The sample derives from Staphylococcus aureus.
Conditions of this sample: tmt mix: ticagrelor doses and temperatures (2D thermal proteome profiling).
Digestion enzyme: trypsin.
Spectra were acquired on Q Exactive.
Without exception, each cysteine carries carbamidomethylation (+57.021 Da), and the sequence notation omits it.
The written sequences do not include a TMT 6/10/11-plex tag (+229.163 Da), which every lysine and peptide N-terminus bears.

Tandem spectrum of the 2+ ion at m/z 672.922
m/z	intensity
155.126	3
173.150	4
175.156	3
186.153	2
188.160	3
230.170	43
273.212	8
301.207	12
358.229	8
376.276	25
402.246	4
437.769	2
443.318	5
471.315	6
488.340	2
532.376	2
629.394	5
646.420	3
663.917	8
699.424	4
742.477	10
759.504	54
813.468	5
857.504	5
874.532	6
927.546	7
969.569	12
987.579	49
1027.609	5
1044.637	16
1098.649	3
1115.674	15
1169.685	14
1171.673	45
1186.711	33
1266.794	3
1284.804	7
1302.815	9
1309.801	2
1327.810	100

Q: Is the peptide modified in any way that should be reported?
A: No, nothing to report.

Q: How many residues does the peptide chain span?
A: Number of residues: 8.

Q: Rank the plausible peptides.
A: AGIDINRK, very high, 99%

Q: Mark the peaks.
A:
m/z 759.504: y4+
m/z 230.170: tag ion
m/z 376.276: y1+
m/z 1044.637: y7+
m/z 969.569: b7+
m/z 301.207: b1+
m/z 742.477: y4-NH3+
m/z 663.917: precursor-H2O++
m/z 273.212: a1+
m/z 358.229: b2+
m/z 874.532: y5+
m/z 471.315: b3+
m/z 629.394: y3-NH3+
m/z 857.504: y5-NH3+
m/z 443.318: a3+
m/z 813.468: b6+
m/z 1027.609: y7-NH3+
m/z 699.424: b5+
m/z 646.420: y3+
m/z 532.376: y2+
m/z 437.769: y5++

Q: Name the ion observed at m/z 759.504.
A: The signal at m/z 759.504 is annotated y4+: the last 4 residues (INRK), charge 1+.